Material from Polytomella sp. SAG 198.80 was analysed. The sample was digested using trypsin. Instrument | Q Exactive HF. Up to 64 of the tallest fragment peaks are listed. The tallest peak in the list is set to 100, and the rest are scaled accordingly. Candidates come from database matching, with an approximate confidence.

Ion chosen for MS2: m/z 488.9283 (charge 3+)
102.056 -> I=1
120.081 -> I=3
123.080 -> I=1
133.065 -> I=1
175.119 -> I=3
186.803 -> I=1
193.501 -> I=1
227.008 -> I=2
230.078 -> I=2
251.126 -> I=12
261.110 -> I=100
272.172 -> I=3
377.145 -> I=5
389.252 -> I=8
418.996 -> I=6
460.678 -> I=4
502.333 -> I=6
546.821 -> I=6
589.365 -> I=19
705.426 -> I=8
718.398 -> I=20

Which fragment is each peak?
m/z 718.398: y6
m/z 589.365: y5
m/z 389.252: y3
m/z 502.333: y4
m/z 377.145: b3
m/z 120.081: immonium F
m/z 175.119: y1
m/z 230.078: b2
m/z 102.056: immonium E

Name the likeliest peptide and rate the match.
NDFVSALESLLTR
P(correct): 99%
Also possible: none